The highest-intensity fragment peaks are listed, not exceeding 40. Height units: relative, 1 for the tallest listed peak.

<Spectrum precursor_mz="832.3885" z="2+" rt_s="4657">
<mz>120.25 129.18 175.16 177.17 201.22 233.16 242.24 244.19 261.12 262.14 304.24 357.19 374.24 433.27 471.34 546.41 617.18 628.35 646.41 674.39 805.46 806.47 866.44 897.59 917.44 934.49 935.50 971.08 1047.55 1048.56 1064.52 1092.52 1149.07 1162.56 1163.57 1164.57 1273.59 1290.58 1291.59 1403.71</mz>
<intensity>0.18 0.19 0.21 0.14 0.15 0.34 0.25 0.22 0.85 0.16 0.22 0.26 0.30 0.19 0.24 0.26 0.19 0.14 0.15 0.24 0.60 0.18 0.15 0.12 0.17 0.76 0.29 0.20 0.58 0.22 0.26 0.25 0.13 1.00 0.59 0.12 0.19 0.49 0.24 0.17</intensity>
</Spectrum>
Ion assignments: 175.16 y_1 | 304.24 y_2 | 433.27 y_3 | 546.41 y_4 | 674.39 y_5 | 805.46 y_6 | 934.49 y_7 | 1047.55 y_8 | 1162.56 y_9 | 1290.58 y_10 | 1403.71 y_11 | 261.12 b_2 | 374.24 b_3 | 617.18 b_5 | 917.44 y_7-17 | 1273.59 y_10-17 | 357.19 b_3-17 | 233.16 a_2 | 806.47 y_6 13C | 935.50 y_7 13C | 1048.56 y_8 13C | 1163.57 y_9 13C | 1291.59 y_10 13C
Peptide: MELQDLEMQLEER, almost certain
Precursor error: +1.9 ppm
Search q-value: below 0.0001
Species: Mus musculus
Neutral mass: 1662.762 Da

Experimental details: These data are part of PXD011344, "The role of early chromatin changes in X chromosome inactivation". Organism(s): Mus musculus. Recorded for this sample: strain: TX1072 female embryonic stem cell line or derived clone; material: embryonic stem cell nuclear extract; extract: anti-FLAG immunoprecipitation, on-bead digest. Enzyme: trypsin. Instrument: Orbitrap Fusion, HCD. Fragment masses are of low resolution, good to about 0.5 m/z.